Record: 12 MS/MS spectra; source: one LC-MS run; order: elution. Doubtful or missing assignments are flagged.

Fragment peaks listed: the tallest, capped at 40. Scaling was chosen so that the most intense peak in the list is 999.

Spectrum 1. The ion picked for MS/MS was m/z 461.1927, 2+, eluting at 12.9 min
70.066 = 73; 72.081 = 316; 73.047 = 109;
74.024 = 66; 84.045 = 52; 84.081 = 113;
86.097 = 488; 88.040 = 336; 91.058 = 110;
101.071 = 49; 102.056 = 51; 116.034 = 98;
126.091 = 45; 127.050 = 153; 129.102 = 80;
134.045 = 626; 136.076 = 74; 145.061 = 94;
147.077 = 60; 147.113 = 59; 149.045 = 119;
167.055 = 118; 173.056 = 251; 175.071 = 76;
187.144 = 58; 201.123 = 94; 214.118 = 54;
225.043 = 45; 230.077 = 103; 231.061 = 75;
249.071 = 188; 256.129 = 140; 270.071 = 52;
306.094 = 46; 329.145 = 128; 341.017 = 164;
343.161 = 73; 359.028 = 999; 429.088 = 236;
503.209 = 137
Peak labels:
* 134.045 = y1
* 249.071 = y2
* 306.094 = y3
* 175.071 = b2
* 503.209 = b5
* 116.034 = y1-H2O
* 231.061 = y2-H2O
* 256.129 = b3-H2O
* 147.077 = a2
* 329.145 = int. VND
* 343.161 = int. NDI
* 72.081 = immonium V
* 86.097 = immonium L/I
* 88.040 = immonium D
Putative peptide: SSVNDIGDD [very strong]
Share of listed intensity explained: 45%
Protein: Avidin (AVD, P02701)
Organism: Gallus gallus

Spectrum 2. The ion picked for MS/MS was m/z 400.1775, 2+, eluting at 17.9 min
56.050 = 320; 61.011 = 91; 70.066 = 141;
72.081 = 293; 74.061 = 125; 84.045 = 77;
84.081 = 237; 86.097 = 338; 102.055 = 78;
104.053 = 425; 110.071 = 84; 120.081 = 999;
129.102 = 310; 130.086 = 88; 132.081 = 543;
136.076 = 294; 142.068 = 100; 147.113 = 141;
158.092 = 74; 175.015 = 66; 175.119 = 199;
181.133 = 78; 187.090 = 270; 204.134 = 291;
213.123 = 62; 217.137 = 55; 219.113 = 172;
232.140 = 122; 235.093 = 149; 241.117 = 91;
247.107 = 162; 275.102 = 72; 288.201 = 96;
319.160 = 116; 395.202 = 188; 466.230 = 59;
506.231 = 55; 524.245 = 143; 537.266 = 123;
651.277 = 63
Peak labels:
* 147.113 = y1
* 204.134 = y2
* 319.160 = y3
* 466.230 = y4
* 537.266 = y5
* 129.102 = y1-H2O
* 130.086 = y1-NH3
* 651.277 = y6-NH3
* 235.093 = a2
* 84.081 = immonium K-NH3
* 104.053 = immonium M
* 120.081 = immonium F
Putative peptide: MMAFDGK [strong]
Share of listed intensity explained: 41%

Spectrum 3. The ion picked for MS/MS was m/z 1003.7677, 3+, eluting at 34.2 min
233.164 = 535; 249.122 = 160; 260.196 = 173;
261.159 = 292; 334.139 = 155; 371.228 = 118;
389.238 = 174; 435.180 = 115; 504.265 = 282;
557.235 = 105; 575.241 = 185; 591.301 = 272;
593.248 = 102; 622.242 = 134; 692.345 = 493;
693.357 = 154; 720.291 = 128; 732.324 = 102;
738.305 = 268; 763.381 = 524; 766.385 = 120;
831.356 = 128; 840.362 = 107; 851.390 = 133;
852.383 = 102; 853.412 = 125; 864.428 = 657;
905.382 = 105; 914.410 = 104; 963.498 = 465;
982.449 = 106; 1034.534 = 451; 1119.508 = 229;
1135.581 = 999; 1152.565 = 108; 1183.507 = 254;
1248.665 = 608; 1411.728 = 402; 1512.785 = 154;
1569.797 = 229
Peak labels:
* 622.242 = y5
* 1183.507 = y10
* 261.159 = b2
* 732.324 = b13^2+
* 840.362 = b15^2+
* 1119.508 = y10-CH4SO
* 905.382 = b16-NH3^2+
* 233.164 = a2
Putative peptide: FIVNEGHHYGHGDESFPGLFM[Oxidation]HYDTS [weak]

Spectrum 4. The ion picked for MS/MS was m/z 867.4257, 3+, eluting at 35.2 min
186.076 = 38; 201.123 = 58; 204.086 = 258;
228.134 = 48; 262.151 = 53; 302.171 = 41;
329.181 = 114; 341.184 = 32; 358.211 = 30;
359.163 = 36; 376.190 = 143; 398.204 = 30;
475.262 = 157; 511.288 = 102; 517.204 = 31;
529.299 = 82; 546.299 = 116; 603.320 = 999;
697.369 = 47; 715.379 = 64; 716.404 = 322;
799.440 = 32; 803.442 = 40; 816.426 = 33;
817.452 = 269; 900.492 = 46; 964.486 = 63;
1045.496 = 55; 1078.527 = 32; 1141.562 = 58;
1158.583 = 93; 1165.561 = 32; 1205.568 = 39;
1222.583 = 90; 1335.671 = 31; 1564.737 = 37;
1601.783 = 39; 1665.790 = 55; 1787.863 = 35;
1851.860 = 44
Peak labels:
* 262.151 = y2
* 376.190 = y3
* 475.262 = y4
* 546.299 = y5
* 603.320 = y6
* 716.404 = y7
* 817.452 = y8
* 359.163 = y3-NH3
* 799.440 = y8-H2O
* 201.123 = int. SL
* 228.134 = int. GAV
* 302.171 = int. SLT
* 517.204 = int. WTND
Putative peptide: KC[+45.9877]SLTGKWTNDLGSNMTIGAVNSR via the M+1 peak [strong]
Protein: Avidin (AVD, P02701)
Organism: Gallus gallus

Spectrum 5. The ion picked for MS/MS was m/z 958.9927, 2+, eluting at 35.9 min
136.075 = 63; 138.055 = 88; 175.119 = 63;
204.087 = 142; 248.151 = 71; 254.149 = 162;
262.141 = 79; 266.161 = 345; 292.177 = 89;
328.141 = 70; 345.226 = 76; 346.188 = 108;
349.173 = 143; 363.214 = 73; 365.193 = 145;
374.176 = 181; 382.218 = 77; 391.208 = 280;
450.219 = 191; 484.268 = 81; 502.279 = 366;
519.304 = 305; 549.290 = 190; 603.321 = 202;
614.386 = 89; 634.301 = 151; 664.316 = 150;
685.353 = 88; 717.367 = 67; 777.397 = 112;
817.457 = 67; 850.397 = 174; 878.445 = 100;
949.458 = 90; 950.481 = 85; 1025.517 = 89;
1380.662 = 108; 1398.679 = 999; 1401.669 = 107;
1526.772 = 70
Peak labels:
* 262.141 = y2
* 349.173 = y3
* 450.219 = y4
* 549.290 = y5
* 664.316 = y6
* 777.397 = y7
* 878.445 = y8
* 1025.517 = y9
* 1398.679 = y12
* 1526.772 = y13
* 254.149 = b2
* 391.208 = b3
* 519.304 = b4
* 1380.662 = y12-H2O
* 502.279 = b4-NH3
* 363.214 = a3
* 950.481 = precursor-NH3^2+
* 266.161 = int. HK
Putative peptide: [Delta:H(2)C(2)]-LNHKPFEFTLDVTSDK [strong]
Share of listed intensity explained: 63%
Protein: Larval serum protein 2 (Lsp2, Q24388)
Organism: Drosophila melanogaster

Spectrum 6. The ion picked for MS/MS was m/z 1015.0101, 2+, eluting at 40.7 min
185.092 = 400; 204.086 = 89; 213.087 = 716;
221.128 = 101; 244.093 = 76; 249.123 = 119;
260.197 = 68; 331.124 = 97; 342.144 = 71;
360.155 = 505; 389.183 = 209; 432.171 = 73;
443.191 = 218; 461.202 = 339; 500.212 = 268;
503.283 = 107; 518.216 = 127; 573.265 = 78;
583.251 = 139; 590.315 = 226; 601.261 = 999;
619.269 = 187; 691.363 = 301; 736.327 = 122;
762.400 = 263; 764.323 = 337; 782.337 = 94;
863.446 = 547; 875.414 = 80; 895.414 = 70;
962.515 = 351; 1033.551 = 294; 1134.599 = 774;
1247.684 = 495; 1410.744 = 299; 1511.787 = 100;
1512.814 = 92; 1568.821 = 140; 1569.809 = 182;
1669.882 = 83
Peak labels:
* 260.197 = y2
* 503.283 = y4
* 590.315 = y5
* 691.363 = y6
* 762.400 = y7
* 863.446 = y8
* 962.515 = y9
* 1033.551 = y10
* 1134.599 = y11
* 1247.684 = y12
* 1410.744 = y13
* 1511.787 = y14
* 1568.821 = y15
* 1669.882 = y16
* 213.087 = b2
* 360.155 = b3
* 461.202 = b4
* 619.269 = b6
* 782.337 = b7
* 895.414 = b8
* 342.144 = b3-H2O
* 443.191 = b4-H2O
* 500.212 = b5-H2O
* 601.261 = b6-H2O
* 764.323 = b7-H2O
* 185.092 = a2
* 221.128 = int. FT-CO
* 244.093 = int. NE
* 249.123 = int. FT
* 331.124 = int. SNE
* 432.171 = int. TSNE
Putative peptide: [Delta:H(2)C(2)]-GEFTGTYITAVTATSNEIK [strong]
Share of listed intensity explained: 89%
Protein: Avidin (AVD, P02701)
Organism: Gallus gallus

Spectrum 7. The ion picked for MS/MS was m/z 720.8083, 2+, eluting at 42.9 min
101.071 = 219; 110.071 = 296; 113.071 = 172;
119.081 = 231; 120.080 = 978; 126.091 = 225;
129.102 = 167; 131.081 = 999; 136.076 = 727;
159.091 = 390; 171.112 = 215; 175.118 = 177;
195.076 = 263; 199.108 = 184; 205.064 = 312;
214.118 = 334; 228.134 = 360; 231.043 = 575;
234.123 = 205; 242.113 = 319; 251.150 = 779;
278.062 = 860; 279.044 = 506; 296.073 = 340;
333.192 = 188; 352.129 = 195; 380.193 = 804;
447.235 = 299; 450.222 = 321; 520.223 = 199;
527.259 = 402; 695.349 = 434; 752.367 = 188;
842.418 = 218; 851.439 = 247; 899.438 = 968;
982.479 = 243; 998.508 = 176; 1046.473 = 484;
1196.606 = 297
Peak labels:
* 296.073 = y2
* 251.150 = b2
* 380.193 = b3
* 527.259 = b4
* 695.349 = b6
* 842.418 = b7
* 899.438 = b8
* 450.222 = b8^2+
* 1046.473 = b9
* 278.062 = y2-H2O
* 279.044 = y2-NH3
* 982.479 = b9-CH4SO
* 205.064 = int. GM[+15.9949]
* 228.134 = int. VQ
* 352.129 = int. FGM[+15.9949]
* 520.223 = int. PAFGM[+15.9949]
* 101.071 = immonium Q
* 110.071 = immonium H
* 120.080 = immonium F
Putative peptide: LHEFPAFGM[+15.9949]VQC[+45.9877] [strong]
Protein: GH20802p (Dmel\CG2233, Q9W3L4)
Organism: Drosophila melanogaster

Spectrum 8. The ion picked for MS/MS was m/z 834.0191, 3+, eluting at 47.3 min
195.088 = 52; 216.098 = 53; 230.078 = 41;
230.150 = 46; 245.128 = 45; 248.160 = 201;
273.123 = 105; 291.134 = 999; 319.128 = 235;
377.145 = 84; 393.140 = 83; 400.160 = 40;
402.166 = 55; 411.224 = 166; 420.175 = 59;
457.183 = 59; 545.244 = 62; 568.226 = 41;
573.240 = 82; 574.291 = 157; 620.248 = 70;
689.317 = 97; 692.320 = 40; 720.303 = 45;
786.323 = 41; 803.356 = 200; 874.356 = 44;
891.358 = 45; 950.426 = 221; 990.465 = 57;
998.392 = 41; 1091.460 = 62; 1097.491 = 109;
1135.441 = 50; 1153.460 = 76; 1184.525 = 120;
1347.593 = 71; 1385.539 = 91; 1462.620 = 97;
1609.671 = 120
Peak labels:
* 248.160 = y2
* 411.224 = y3
* 574.291 = y4
* 689.317 = y5
* 803.356 = y6
* 950.426 = y7
* 1097.491 = y8
* 1184.525 = y9
* 1347.593 = y10
* 1462.620 = y11
* 1609.671 = y12
* 1091.460 = y17^2+
* 319.128 = b2
* 420.175 = b3
* 891.358 = b7
* 1153.460 = b9
* 230.150 = y2-H2O
* 786.323 = y6-NH3
* 402.166 = b3-H2O
* 1135.441 = b9-H2O
* 568.226 = b9-H2O^2+
* 1385.539 = b11-H2O
* 291.134 = a2
* 195.088 = int. GH
* 216.098 = int. TN
* 230.078 = int. ND
* 377.145 = int. FND
* 393.140 = int. NDY
* 400.160 = int. HFD
* 457.183 = int. GHFD
Putative peptide: [Delta:H(2)C(2)]-EYTNYGHFDYSFFNDYYTK [strong]
Share of listed intensity explained: 86%
Protein: Larval serum protein 1 alpha chain (Lsp1alpha, P11995)
Organism: Drosophila melanogaster

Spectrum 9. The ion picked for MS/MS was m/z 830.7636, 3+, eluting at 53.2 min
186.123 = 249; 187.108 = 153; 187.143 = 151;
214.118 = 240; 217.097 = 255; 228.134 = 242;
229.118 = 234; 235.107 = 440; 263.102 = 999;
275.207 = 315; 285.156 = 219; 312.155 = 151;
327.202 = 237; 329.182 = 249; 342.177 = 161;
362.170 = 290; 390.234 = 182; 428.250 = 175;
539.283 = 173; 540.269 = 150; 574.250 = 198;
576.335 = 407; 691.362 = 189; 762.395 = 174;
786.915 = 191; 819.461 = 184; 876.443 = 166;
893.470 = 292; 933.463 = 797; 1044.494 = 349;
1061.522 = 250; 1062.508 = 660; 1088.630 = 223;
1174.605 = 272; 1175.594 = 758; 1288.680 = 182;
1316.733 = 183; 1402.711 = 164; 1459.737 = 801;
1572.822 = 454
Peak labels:
* 275.207 = y2
* 390.234 = y3
* 576.335 = y5
* 691.362 = y6
* 762.395 = y7
* 876.443 = y8
* 933.463 = y9
* 1062.508 = y10
* 1175.594 = y11
* 1288.680 = y12
* 1402.711 = y13
* 1459.737 = y14
* 1572.822 = y15
* 786.915 = y15^2+
* 893.470 = y17^2+
* 263.102 = b2
* 362.170 = b3
* 187.108 = y3-NH3^2+
* 1044.494 = y10-H2O
* 574.250 = b5-H2O
* 235.107 = a2
* 186.123 = int. NV-CO
* 214.118 = int. NV
* 228.134 = int. IN
* 229.118 = int. VE
* 285.156 = int. LGN
* 327.202 = int. INV
* 329.182 = int. TIN
* 428.250 = int. TINV
Putative peptide: FDVETINVLGNIIQ[Deamidated]GNADSVDKK [moderate]; else FDVETINVLGN[Deamidated]IIQGNADSVDKK [very weak]
Protein: Larval serum protein 2 (Lsp2, Q24388)
Organism: Drosophila melanogaster

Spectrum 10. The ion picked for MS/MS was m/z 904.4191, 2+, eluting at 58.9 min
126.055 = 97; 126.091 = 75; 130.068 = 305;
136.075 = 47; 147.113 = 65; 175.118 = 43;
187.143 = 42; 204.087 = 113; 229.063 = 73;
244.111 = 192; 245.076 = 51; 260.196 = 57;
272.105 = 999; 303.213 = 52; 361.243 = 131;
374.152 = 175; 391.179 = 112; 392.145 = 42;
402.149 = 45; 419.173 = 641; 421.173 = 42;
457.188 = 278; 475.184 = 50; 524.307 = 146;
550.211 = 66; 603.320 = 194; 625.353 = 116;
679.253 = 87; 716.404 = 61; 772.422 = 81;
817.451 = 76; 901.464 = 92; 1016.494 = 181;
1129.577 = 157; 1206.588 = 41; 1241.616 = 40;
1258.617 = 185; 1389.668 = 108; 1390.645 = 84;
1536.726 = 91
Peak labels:
* 147.113 = y1
* 260.196 = y2
* 361.243 = y3
* 524.307 = y4
* 625.353 = y5
* 772.422 = y6
* 901.464 = y7
* 1016.494 = y8
* 1129.577 = y9
* 1258.617 = y10
* 1389.668 = y11
* 1536.726 = y12
* 272.105 = b2
* 419.173 = b3
* 550.211 = b4
* 679.253 = b5
* 402.149 = b3-NH3
* 130.068 = a1
* 244.111 = a2
* 391.179 = a3
* 245.076 = int. DE
* 392.145 = int. DEF
* 136.075 = immonium Y
Putative peptide: [Delta:H(2)C(2)]-MNFMEIDEFTYTLK [strong]
Share of listed intensity explained: 72%
Protein: Larval serum protein 1 alpha chain (Lsp1alpha, P11995)
Organism: Drosophila melanogaster

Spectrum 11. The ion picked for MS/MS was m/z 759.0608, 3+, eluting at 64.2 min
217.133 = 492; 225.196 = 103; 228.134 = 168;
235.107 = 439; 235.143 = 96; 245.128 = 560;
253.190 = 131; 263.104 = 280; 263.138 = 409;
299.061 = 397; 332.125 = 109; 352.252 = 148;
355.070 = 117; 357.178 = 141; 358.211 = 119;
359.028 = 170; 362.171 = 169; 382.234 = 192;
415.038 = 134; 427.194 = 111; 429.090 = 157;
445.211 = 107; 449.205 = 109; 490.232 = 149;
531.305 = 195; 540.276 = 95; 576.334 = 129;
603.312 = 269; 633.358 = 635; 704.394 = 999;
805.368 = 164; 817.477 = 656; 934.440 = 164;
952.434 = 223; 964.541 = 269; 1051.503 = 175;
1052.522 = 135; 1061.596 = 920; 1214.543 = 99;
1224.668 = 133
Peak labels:
* 576.334 = y5
* 633.358 = y6
* 704.394 = y7
* 817.477 = y8
* 964.541 = y9
* 1061.596 = y10
* 531.305 = y10^2+
* 1224.668 = y11
* 263.104 = b2
* 362.171 = b3
* 490.232 = b4
* 603.312 = b5
* 805.368 = b7
* 952.434 = b8
* 1051.503 = b9
* 934.440 = b8-H2O
* 235.107 = a2
* 217.133 = int. PF-CO
* 228.134 = int. VQ
* 235.143 = int. VY-CO
* 245.128 = int. PF
* 263.138 = int. VY
* 357.178 = int. QID
* 358.211 = int. PFI
* 449.205 = int. DSFV
Putative peptide: N[Deamidated]FVQIDSFVYPFIAGTNTIK [strong]
Share of listed intensity explained: 79%
Protein: Larval serum protein 1 gamma chain (Lsp1gamma, P11997)
Organism: Drosophila melanogaster

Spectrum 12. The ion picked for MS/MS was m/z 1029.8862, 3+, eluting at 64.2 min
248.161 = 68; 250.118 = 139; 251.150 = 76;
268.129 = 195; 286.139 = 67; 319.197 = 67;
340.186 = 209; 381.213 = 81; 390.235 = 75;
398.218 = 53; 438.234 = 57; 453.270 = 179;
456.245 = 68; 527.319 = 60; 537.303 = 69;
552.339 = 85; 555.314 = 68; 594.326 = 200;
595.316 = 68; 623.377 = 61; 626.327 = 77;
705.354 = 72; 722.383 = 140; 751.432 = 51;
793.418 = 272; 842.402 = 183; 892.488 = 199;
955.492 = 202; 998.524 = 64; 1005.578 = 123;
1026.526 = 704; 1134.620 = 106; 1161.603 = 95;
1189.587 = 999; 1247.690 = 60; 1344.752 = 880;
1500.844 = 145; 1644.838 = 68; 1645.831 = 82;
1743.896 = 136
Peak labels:
* 248.161 = y2
* 319.197 = y3
* 390.235 = y4
* 537.303 = y5
* 594.326 = y6
* 722.383 = y7
* 793.418 = y8
* 892.488 = y9
* 1005.578 = y10
* 1134.620 = y11
* 1247.690 = y12
* 1344.752 = y13
* 1500.844 = y15
* 251.150 = b2
* 398.218 = b3
* 626.327 = b5
* 842.402 = b7
* 955.492 = b8
* 1026.526 = b9
* 1189.587 = b10
* 1644.838 = b15
* 1743.896 = b16
* 705.354 = y7-NH3
* 438.234 = y9-NH3^2+
* 998.524 = a9
* 268.129 = int. PTS-H2O
* 286.139 = int. PTS
* 340.186 = int. PLE
* 453.270 = int. PLEL
* 456.245 = int. PTSIG
* 552.339 = int. PLELV
* 555.314 = int. PTSIGV
* 623.377 = int. PLELVA
* 1645.831 = b15 M+1
Putative peptide: HLFLDTDLAYPTSIGVPLELVAQGFAATK [very strong]
Share of listed intensity explained: 93%

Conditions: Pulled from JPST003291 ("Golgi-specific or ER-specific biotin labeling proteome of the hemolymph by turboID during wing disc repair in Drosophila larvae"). The sample analysed here came from Drosophila melanogaster. Larval hemolymph was collected; biotinylated proteins were captured on NeutrAvidin beads, trypsin-digested and desalted on SDB tips. Peptides ran on EASY-nLC 1200 with a C18 nano column and Q Exactive in data-dependent mode, with label-free quantification. Experimental condition: material: larval hemolymph; genotype: fat body Mgat2-V5-TurboID (Golgi-targeted); treatment: wing disc ablation. Peptides were produced with trypsin as the protease. Instrument: Q Exactive; fragmentation: HCD.